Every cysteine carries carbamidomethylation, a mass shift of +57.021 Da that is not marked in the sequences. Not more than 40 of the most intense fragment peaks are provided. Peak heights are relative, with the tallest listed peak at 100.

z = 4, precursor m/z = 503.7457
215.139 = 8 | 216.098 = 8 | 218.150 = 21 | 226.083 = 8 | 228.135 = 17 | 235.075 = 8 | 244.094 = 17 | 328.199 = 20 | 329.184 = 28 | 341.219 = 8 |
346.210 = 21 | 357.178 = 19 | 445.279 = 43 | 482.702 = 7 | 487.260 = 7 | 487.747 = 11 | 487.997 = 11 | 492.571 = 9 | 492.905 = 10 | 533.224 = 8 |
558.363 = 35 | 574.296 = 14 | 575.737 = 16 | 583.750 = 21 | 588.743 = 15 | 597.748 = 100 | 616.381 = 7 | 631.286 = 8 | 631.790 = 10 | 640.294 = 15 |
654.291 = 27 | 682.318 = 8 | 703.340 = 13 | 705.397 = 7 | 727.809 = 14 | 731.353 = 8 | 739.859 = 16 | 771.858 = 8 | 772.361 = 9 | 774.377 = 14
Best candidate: INELPTEETEIM[Oxidation]IVQAK with a calcium ion in place of two protons (+37.947 Da); the site is not settled, 90%
From protein: Bromodomain-containing protein 4 (BRD4, O60885)
Protein positions: 161-177
Protein's organism: Homo sapiens
Precursor neutral mass: 2010.954 Da
Annotation:
mz,ion
218.150,y2
228.135,b2
328.199,y3-H2O
329.184,a3
341.219,internal IVQ
346.210,y3
357.178,b3
445.279,y4
487.747,parent-CH4SO 4+
487.997,parent-CH4SO 4+ 13C
558.363,y5
705.397,y6
739.859,y13-CH4SO 2+
771.858,y13 2+
772.361,y13 2+ 13C

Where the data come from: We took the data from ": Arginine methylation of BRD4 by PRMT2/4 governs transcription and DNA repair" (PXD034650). Sample origin: Homo sapiens. Sample details: strain: HEK293T; material: Myc-BRD4 immunoprecipitate gel band; genotype: overexpression of Myc-BRD4. Peptides were produced with trypsin as the protease. The instrument was Orbitrap Fusion Lumos, and the fragmentation method was HCD.